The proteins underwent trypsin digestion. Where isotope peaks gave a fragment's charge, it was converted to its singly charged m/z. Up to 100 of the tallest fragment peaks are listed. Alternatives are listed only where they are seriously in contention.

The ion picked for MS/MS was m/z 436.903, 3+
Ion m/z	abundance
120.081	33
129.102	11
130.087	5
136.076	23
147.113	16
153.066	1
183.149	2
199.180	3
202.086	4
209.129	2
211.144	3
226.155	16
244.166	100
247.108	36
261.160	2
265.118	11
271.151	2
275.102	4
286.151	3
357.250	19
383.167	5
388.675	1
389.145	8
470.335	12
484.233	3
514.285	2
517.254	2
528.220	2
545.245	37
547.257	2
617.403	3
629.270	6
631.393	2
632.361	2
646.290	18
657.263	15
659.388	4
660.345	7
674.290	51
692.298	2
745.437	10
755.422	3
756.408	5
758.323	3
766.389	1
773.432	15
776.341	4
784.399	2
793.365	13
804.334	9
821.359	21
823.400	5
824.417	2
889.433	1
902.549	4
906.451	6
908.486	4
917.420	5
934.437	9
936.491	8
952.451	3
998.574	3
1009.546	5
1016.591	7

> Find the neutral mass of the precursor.
From (m/z − 1.00728) × 3 we get 1307.687 Da.

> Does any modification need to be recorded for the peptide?
No modifications to list.

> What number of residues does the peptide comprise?
Residue count: 10.

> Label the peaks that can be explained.
244.166 (y(2)) | 674.290 (b(5)-H2O) | 545.245 (b(4)-H2O) | 120.081 (F immonium) | 136.076 (Y immonium) | 821.359 (b(6)-H2O) | 357.250 (y(3)) | 147.113 (y(1)) | 226.155 (y(2)-H2O) | 470.335 (y(4)) | 129.102 (y(1)-H2O) | 265.118 (a(2)) | 934.437 (b(7)-H2O) | 389.145 (b(3)-H2O) | 1016.591 (y(8)) | 130.087 (y(1)-NH3) | 275.102 (b(2)-H2O) | 902.549 (y(7)) | 998.574 (y(8)-H2O) | 286.151 (internal RE) | 617.403 (y(5)) | 952.451 (b(7)) | 211.144 (internal LP) | 183.149 (internal LP-CO) | 271.151 (internal NR) | 692.298 (b(5)) | 261.160 (internal FL)

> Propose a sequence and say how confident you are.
{"EYNREFLLPK": "99%"}

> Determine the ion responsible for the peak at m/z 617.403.
The peak at m/z 617.403 is assigned to y(5), which represents the last 5 residues (FLLPK), charge 1+.

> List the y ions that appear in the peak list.
y1, y2, y3, y4, y5, y7 and y8.

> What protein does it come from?
Heat shock protein beta-1 (A0A5Q0TYY2, Spodoptera frugiperda), residues 158 to 167 (shared; other genes: 4).